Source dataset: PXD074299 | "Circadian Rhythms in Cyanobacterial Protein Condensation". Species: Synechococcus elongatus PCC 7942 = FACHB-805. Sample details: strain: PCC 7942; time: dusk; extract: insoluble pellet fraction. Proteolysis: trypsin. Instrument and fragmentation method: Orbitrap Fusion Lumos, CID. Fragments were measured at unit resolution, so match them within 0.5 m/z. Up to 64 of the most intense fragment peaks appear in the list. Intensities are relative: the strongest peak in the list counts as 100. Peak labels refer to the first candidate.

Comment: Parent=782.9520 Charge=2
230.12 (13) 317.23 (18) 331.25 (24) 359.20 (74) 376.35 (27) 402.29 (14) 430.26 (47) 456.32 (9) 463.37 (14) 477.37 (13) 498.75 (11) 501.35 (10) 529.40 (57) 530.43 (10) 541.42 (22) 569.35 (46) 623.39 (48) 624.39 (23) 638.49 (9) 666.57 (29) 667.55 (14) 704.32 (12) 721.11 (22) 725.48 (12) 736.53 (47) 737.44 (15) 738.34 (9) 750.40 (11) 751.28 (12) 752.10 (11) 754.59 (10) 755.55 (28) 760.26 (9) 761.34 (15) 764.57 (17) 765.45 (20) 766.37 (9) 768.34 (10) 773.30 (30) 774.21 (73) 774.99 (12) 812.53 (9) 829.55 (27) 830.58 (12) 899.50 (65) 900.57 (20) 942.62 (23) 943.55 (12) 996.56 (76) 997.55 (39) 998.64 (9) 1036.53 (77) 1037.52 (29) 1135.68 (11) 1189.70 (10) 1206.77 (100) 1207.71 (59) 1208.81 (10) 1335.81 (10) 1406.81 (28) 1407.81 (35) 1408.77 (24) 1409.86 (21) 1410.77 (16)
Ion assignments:
y1 +K[TMT6plex]	376.35
y2 +S	463.37
y3 +C[Carbamidomethyl]	623.39
y4 +I	736.53
y5 +Y	899.50
y6 +H	1036.53
y7 +V	1135.68
b1 +[TMT6plex]-S	317.23
b2 +L	430.26
b3 +V	529.40
b4 +H	666.57
b5 +Y	829.55
b6 +I	942.62
b8 +C[Carbamidomethyl]S	1189.70
a2	402.29
a3	501.35
a4	638.49
p-H2O++	774.21
b3 isotope	530.43
y3 isotope	624.39
b4 isotope	667.55
y4 isotope	737.44
b5 isotope	830.58
y5 isotope	900.57
b6 isotope	943.55
y6 isotope	1037.52
Match: [TMT6plex]-SLVHYIC[Carbamidomethyl]SK[TMT6plex] (confident, 99%)
Mods: a TMT 6/10/11-plex tag on the N-terminus, carbamidomethylation on C7 and a TMT 6/10/11-plex tag on K9; Monoisotopic mass: 1563.8849 Da; Mass error: +2.9 ppm; Explained intensity: 45%; Protein: Antitoxin SocA-like Panacea domain-containing protein (Synpcc7942_0762, Q31Q75); Protein's organism: Synechococcus elongatus; Precursor neutral mass: 1563.889 Da